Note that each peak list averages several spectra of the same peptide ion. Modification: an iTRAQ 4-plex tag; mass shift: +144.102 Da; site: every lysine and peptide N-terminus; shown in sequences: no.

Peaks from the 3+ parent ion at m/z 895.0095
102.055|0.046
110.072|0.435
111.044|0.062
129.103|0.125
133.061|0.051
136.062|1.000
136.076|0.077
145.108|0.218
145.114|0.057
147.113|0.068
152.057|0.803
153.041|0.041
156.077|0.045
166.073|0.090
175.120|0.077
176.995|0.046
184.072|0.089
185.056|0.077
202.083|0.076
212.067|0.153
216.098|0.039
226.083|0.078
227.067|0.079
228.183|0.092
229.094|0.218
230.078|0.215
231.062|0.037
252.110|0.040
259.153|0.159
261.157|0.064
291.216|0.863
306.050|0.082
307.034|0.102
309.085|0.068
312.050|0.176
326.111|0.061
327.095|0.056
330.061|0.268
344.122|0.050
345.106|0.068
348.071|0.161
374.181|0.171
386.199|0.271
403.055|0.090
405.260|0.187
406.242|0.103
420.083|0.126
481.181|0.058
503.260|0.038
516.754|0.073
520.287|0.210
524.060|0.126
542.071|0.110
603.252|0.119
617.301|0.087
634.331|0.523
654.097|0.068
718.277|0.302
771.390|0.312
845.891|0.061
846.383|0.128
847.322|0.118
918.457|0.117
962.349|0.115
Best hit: NDDNDEDDDNDDDNFHNNDK
Confidence: firm
Mods: only the fixed ones | Theoretical neutral mass: 2682.0066 Da | Matched intensity: 44% | Bonds covered: 13 of 19 | Order not shown by the fragments: D3-N4, D8-D13
Matched peaks:
m/z 291.216: y1
m/z 406.242: y2
m/z 520.287: y3
m/z 634.331: y4
m/z 771.390: y5
m/z 386.199: y5²⁺
m/z 918.457: y6
m/z 516.754: y7²⁺
m/z 259.153: b1
m/z 374.181: b2
m/z 603.252: b4
m/z 718.277: b5
m/z 847.322: b6
m/z 962.349: b7
m/z 503.260: y3-NH3
m/z 617.301: y4-NH3
m/z 344.122: internal NND
m/z 345.106: internal DDN
m/z 481.181: internal HNND
m/z 102.055: imm E
m/z 110.072: imm H
m/z 145.108: cleaved tag

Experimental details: Source species: Plasmodium falciparum. Ions fragmented via HCD.